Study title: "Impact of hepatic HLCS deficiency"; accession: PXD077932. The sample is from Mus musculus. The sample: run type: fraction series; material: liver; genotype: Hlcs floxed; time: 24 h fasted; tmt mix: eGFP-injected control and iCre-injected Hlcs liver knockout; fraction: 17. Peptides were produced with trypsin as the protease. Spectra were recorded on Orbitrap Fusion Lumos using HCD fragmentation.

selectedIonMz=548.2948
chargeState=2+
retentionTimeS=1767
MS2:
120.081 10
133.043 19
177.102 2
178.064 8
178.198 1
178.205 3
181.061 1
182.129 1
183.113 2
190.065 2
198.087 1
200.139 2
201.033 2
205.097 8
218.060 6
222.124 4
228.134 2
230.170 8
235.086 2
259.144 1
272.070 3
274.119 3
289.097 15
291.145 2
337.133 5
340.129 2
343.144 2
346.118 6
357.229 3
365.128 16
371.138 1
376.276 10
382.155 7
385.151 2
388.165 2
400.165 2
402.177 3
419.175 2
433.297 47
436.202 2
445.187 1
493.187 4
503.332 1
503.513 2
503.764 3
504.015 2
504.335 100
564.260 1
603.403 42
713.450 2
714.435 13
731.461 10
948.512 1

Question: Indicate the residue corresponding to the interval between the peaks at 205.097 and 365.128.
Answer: The gap amounts to 160.031; the matching residue is cysteine (C) with carbamidomethylation at residue mass 160.031.

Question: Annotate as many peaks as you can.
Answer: y1 (376.276), y2 (433.297), y3 (504.335), y4 (603.403), y5 (731.461), y7 (948.512), b2 (205.097), b3 (365.128), b4 (493.187), y5-NH3 (714.435), a2 (177.102), a3 (337.133), int(GC[Carbamidomethyl]-CO) (190.065), int(QV-CO) (200.139), int(GC[Carbamidomethyl]) (218.060), int(QV) (228.134), int(C[Carbamidomethyl]Q) (289.097), int(GC[Carbamidomethyl]Q) (346.118), int(C[Carbamidomethyl]QV) (388.165), int(GC[Carbamidomethyl]QV) (445.187), immonium F (120.081), immonium C(cam) (133.043), tag ion (230.170)

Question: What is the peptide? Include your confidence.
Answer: FGC[Carbamidomethyl]QVAGK[TMT6plex] (0.99)

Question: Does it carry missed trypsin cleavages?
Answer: No, none.

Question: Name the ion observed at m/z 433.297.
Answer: For m/z 433.297, the assignment is y2: the last 2 residues (GK), charge 1+.

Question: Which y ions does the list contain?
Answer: y1, y2, y3, y4, y5 and y7.

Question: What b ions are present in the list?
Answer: b2, b3 and b4.